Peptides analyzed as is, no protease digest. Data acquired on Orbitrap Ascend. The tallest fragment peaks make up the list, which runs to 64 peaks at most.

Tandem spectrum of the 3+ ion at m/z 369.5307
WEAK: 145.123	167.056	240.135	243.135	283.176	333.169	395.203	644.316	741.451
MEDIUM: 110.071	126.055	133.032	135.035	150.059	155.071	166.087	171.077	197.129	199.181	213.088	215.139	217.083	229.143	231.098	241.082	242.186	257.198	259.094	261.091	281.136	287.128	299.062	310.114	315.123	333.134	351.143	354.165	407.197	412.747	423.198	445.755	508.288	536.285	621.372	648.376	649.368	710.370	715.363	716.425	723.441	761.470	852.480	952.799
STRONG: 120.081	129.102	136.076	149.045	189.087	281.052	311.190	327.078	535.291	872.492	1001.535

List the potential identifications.
SEELIKKEM (secure, 99%)

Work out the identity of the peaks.
y1 = 150.059, y3 = 407.197, y4 = 535.291, y5 = 648.376, y7 2+ = 445.755, b2 = 217.083, y2-H2O = 261.091, y7-H2O = 872.492, y8-H2O = 1001.535, a2 = 189.087